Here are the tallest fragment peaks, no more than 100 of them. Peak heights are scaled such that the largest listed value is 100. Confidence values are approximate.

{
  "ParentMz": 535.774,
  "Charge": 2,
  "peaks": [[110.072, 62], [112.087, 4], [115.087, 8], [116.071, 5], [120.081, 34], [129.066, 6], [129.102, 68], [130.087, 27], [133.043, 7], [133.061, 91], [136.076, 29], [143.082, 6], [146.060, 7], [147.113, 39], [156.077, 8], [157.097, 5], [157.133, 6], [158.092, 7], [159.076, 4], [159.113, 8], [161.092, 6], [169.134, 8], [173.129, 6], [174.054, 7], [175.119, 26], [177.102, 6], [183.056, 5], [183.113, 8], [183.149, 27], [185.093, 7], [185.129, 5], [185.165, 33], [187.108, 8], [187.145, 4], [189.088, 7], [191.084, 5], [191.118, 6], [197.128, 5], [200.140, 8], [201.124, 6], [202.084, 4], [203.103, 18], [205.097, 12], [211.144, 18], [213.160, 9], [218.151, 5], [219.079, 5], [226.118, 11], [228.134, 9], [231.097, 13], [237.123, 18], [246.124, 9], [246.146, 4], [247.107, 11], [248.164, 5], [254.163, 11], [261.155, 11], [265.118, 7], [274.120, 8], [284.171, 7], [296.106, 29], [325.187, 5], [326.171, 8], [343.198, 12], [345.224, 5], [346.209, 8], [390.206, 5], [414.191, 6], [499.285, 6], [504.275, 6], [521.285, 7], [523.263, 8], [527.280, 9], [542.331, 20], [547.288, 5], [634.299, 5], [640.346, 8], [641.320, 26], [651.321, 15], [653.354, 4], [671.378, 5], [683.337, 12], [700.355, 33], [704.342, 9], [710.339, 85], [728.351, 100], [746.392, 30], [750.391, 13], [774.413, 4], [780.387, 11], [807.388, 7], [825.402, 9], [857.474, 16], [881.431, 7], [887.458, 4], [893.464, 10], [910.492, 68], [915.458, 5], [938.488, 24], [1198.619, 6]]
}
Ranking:
  RPC[Carbamidomethyl]LNSPLN, probability 50%
  RPC[Carbamidomethyl]INSPLN, probability 50%
Mass alone cannot separate the I and L versions.
Interpreted peaks under the best match:
112.09 immonium R-NH3
133.04 immonium C(cam)
133.06 y1
228.13 y2-H2O
246.15 y2
254.16 b2
325.19 y3-H2O
326.17 y3-NH3
343.20 y3
414.19 b3
499.29 a4
527.28 b4
641.32 b5
700.36 a6
710.34 b6-H2O
728.35 b6
807.39 b7-H2O
825.40 b7
910.49 a8
938.49 b8

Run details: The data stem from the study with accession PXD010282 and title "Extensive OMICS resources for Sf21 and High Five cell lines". The study's record names Spodoptera frugiperda and Trichoplusia ni. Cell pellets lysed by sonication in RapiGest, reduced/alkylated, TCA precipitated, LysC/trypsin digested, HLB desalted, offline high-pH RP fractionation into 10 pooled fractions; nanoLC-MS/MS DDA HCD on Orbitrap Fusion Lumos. Conditions of this sample: strain: Sf21; material: cells; extract: tryptic peptides, high pH reversed-phase prefractionated; method: MaxQuant Andromeda peak list, HCD FTMS. The protease used was trypsin. Where isotope peaks gave a fragment's charge, it was converted to its singly charged m/z.